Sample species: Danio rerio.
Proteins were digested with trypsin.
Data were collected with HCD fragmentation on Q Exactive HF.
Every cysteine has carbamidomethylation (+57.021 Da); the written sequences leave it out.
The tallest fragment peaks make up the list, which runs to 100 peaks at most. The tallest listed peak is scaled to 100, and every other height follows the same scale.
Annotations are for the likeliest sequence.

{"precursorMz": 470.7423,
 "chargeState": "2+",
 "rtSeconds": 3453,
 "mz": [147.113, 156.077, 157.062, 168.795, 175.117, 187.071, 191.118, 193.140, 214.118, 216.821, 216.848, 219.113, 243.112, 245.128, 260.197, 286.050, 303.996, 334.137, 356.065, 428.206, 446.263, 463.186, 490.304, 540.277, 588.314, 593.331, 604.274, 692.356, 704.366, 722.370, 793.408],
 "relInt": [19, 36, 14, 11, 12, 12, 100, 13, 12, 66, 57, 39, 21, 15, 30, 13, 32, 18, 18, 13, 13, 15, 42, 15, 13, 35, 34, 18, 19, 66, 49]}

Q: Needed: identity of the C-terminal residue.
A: Lysine, K.

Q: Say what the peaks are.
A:
* 147.113 = y1
* 187.071 = int(GE)
* 191.118 = a2
* 219.113 = b2
* 260.197 = y2
* 334.137 = int(EFG)
* 446.263 = y4
* 463.186 = int(EFGE)
* 593.331 = y5
* 704.366 = y6-H2O
* 722.370 = y6
* 793.408 = y7

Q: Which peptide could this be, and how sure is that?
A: FAEFGEIK (0.99)

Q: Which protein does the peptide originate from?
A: RNA-binding protein 8A (rbm8a, Q5D018), residues 93 to 100.